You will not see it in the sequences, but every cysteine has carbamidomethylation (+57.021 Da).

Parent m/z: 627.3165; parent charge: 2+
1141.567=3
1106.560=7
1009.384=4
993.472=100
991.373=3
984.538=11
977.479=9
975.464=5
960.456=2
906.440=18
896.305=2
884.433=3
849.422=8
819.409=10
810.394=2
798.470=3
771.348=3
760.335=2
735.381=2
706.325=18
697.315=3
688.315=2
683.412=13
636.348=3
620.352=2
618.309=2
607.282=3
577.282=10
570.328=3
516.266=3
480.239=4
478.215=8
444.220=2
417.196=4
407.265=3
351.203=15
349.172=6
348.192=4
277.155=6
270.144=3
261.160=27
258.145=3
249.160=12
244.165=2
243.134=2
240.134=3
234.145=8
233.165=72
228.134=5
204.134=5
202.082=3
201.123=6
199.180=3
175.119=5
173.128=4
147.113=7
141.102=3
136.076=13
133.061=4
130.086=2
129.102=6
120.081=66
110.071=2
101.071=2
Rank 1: FLSSIEVEDSK 99%
Modified residues: none | Monoisotopic mass: 1252.6187 Da | Mass error: -0.2 ppm | Intensity explained: 68% | Backbone bonds with an ion: 10 of 10 | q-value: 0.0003 | Observed mass: 1252.618 Da | Order not shown by the fragments: none
Fragment ions: 147.113 is y1 +K | 234.145 is y2 +S | 349.172 is y3 +D | 478.215 is y4 +E | 577.282 is y5 +V | 706.325 is y6 +E | 819.409 is y7 +I | 906.440 is y8 +S | 993.472 is y9 +S | 1106.560 is y10 +L | 261.160 is b2 +FL | 348.192 is b3 +S | 129.102 is y1-H2O | 130.086 is y1-NH3 | 688.315 is y6-H2O | 975.464 is y9-H2O | 233.165 is a2 | 618.309 is p-H2O++ | 173.128 is LS-CO internal | 201.123 is LS internal | 243.134 is IE internal | 417.196 is SSIE internal | 120.081 is imm F

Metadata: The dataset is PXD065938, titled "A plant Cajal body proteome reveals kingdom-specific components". The origin of the sample is Nicotiana benthamiana. Experimental condition: material: leaf nuclear fractions and isolated Cajal bodies; extract: fluorescence-activated sorted nuclei and particles, crosslink reversed; method: label-free, Orbitrap Exploris 480, top20 HCD; pooled peak list. Cleaved with trypsin. Multiply charged fragments may be listed at their singly charged m/z, since the data were charge-deconvoluted.